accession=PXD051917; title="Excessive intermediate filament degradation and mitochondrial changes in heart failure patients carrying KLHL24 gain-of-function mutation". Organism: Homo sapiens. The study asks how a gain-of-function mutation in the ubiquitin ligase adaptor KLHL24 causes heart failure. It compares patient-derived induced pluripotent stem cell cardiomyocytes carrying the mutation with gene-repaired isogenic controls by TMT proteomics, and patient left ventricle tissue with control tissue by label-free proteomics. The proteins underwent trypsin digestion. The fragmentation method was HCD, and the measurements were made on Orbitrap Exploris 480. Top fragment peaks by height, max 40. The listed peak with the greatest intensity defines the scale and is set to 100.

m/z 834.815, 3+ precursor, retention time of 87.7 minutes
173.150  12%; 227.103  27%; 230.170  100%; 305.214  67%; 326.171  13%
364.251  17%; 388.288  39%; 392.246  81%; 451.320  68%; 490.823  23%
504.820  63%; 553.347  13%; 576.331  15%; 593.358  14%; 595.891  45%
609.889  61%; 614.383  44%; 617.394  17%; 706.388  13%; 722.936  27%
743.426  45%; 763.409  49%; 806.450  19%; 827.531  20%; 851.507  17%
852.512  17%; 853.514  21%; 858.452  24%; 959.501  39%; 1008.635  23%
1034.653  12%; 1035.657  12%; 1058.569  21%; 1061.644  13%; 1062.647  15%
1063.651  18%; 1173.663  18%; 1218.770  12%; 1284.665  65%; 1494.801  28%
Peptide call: [+304.2071]-SPSK[+304.2071]PLPEVTDEYK[+304.2071]
Conf.: 99%
PTMs: a TMTpro tag on the N-terminus, a TMTpro tag on K4 and a TMTpro tag on K14
Monoisotopic mass: 2501.4199 Da
Matched intensity: 63%
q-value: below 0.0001
From protein: Lupus La protein (SSB, P05455)
Species: Homo sapiens
Residues the ladder does not order: P2-S3, P7-E8
Assigned peaks: 227.103 [internal-PE] | 305.214 [whole tag] | 326.171 [internal-PEV] | 364.251 [a1] | 392.246 [b1] | 451.320 [y1] | 504.820 [b4^2+] | 553.347 [b5^2+] | 576.331 [b3] | 609.889 [b6^2+] | 614.383 [y2] | 617.394 [internal-PSK[+304.2071]] | 722.936 [b8^2+] | 743.426 [y3] | 827.531 [internal-PSK[+304.2071]PL] | 858.452 [y4] | 959.501 [y5] | 1008.635 [b4] | 1058.569 [y6] | 1218.770 [b6] | 1284.665 [y8] | 1494.801 [y10]